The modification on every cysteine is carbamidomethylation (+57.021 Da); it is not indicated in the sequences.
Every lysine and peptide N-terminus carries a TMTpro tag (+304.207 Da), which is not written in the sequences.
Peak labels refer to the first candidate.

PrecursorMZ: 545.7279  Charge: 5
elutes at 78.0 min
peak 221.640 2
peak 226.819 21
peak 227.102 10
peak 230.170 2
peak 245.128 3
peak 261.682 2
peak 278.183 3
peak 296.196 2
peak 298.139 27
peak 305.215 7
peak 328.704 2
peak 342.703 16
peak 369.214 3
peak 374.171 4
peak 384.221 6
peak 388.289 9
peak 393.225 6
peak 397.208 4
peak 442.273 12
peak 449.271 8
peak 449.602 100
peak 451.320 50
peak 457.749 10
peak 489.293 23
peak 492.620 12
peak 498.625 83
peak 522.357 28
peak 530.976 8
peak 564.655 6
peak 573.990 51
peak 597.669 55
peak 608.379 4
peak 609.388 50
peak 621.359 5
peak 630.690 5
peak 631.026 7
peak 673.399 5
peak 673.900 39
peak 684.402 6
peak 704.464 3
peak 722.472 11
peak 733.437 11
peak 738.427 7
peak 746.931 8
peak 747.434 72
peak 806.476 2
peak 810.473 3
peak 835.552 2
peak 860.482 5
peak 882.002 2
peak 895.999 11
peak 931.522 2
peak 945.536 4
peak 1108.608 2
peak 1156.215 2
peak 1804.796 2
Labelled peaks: 451.320 is y1, 522.357 is y2, 261.682 is y2^2, 609.388 is y3, 722.472 is y4, 835.552 is y5, 442.273 is b1, 221.640 is b1^2, 278.183 is b2^2, 684.402 is b3, 342.703 is b3^2, 393.225 is b4^2, 457.749 is b5^2, 673.900 is b6^2, 449.602 is b6^3, 747.434 is b7^2, 498.625 is b7^3, 530.976 is b8^3, 860.482 is b9^2, 573.990 is b9^3, 895.999 is b10^2, 597.669 is b10^3, 945.536 is b11^2, 630.690 is b11^3, 296.196 is y3-H2O^2, 704.464 is y4-H2O, 384.221 is b4-H2O^2, 738.427 is b7-H2O^2, 227.102 is internal PE, 245.128 is internal FP, 298.139 is internal PEA, 374.171 is internal FPE, 397.208 is internal PEAV, 806.476 is internal EKFP, 810.473 is internal TEKF, 305.215 is intact tag, 631.026 is b11^3+i
Hits:
* HLETEKFPEAVLLSAK - 99%
PTMs: only the fixed ones
Monoisotopic mass: 2723.6043 Da
Mass error: -0.4 ppm
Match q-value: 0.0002
Source protein: Lipid/polyisoprenoid-binding YceI-like domain-containing protein (Bd2527, Q6MK83)
Protein's organism: Bdellovibrio bacteriovorus
Residues the ladder does not order: none

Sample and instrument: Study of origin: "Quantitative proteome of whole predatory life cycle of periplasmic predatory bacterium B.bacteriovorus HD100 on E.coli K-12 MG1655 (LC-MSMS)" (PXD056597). The sample was taken from Bdellovibrio bacteriovorus HD100. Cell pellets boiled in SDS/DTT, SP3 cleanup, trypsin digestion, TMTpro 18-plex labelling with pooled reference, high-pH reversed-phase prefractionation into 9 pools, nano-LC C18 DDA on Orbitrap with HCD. Conditions of this sample: strain: HD100 and K-12 MG1655; material: cell pellet; genotype: wild type; medium: Ca/HEPES buffer. enzyme=trypsin. Acquisition was done on Orbitrap Fusion Lumos.